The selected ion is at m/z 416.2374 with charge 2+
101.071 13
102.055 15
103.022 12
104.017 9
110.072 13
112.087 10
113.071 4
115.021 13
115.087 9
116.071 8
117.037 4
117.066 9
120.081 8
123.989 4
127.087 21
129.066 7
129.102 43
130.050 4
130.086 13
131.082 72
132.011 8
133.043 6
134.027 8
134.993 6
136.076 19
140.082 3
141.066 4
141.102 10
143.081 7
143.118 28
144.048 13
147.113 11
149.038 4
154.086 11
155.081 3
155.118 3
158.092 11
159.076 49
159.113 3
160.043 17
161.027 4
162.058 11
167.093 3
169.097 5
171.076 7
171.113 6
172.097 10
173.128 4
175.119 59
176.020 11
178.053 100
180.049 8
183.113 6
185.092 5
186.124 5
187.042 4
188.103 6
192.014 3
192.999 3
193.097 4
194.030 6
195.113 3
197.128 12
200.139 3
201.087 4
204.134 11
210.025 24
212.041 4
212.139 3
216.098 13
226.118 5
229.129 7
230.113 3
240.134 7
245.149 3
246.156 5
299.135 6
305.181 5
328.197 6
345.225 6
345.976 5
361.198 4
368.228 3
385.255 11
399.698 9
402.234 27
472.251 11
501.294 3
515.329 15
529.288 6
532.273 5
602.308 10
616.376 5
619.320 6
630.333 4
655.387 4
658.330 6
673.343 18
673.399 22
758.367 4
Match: SAGTVAVAR
Certainty: confident, 98%
Close rivals: none in contention
Molecular formula: C34H62N12O12
Mass error: -0.9 ppm
Matched intensity: 28%
Backbone bonds with an ion: 6 of 8
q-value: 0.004
Precursor neutral mass: 830.460 Da
Stretches of unproven order: S1-A2, V5-A6
Fragment ions: imm. R-NH3 (112.087) | a(2) (131.082) | b(2)-H2O (141.066) | y(1)-NH3 (158.092) | b(2) (159.076) | y(1) (175.119) | a(3) (188.103) | b(3) (216.098) | y(2)-NH3 (229.129) | int. AGT (230.113) | y(2) (246.156) | b(4)-H2O (299.135) | y(3)-NH3 (328.197) | y(3) (345.225) | y(5) (515.329) | y(6) (616.376) | y(7)-H2O (655.387) | y(7) (673.399)

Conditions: Organism of origin: Macrostomum lignano. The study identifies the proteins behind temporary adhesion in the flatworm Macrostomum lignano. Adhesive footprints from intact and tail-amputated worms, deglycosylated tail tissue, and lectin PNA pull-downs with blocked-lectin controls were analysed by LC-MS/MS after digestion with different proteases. Experimental condition: strain: DV1; material: adhesive footprints. Protease used: trypsin. The spectra come from Q Exactive, and fragmentation was by HCD.